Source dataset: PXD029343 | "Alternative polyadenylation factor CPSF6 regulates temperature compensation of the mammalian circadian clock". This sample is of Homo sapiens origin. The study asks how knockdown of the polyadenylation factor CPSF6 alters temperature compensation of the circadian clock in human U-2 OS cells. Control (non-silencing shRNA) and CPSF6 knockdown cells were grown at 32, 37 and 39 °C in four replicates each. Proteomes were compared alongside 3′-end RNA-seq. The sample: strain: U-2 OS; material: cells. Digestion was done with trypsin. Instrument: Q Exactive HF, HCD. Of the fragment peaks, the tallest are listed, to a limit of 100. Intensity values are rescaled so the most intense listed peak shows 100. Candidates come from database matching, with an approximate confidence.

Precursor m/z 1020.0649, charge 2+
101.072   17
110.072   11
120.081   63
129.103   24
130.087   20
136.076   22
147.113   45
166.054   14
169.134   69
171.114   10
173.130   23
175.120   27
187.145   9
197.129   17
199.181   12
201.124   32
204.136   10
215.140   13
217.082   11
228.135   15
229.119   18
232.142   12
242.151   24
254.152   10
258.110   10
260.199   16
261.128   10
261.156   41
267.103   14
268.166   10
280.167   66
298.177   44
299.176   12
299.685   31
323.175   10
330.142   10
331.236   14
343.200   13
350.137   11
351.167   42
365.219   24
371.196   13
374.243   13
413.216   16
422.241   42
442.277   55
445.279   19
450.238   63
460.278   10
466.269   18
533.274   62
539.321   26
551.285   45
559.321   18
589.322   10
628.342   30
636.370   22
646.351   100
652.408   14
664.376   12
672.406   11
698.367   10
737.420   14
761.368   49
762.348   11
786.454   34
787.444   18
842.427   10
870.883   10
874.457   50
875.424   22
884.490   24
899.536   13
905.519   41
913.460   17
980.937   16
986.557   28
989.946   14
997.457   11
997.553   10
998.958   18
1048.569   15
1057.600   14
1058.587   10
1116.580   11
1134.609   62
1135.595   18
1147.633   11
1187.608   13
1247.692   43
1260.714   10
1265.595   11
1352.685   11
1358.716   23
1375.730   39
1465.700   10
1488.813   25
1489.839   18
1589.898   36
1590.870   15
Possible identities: {"[-17.0265]-QAAPVTLQLLFLDGEEALK": 0.99}
Monoisotopic mass: 2038.0987 Da
Share of listed intensity explained: 55%
Backbone bonds with an ion: 14 of 18
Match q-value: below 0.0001
Observed mass: 2038.115 Da
Assignments:
646.351 → y(6)
169.134 → internal PV-CO
120.081 → imm(F)
450.238 → b(5)
1134.609 → y(10)
533.274 → b(6)-H2O
874.457 → y(8)
761.368 → y(7)
551.285 → b(6)
147.113 → y(1)
1247.692 → y(11)
422.241 → a(5)
351.167 → b(4)
905.519 → b(9)
1375.730 → y(12)
1589.898 → y(14)
628.342 → y(6)-H2O
539.321 → internal PVTLQ
1488.813 → y(13)
884.490 → y(16)-H2O++
242.151 → internal LQ
129.103 → y(1)-H2O
1358.716 → y(12)-NH3
636.370 → a(7)
130.087 → y(1)-NH3
229.119 → internal LD
101.072 → imm(Q)
197.129 → internal PV
260.199 → y(2)
331.236 → y(3)
652.408 → internal PVTLQL
215.140 → internal TL
343.200 → internal TLQ
664.376 → b(7)
1147.633 → b(11)-H2O
1116.580 → y(10)-H2O
460.278 → y(4)
589.322 → y(5)
268.166 → internal APV
323.175 → a(4)
187.145 → internal TL-CO
Looks chimeric with: TVPPAVTGITFLSGGQSEEEASINLNAINK, 3+, precursor 1019.87. Ions: b(2) 201.124, y(2) 261.156, b(3) 298.177, y(3) 374.243, y(4) 445.279, b(5) 466.269, y(5) 559.321, y(6) 672.406, y(7) 786.454, y(8) 899.536, y(10) 1057.600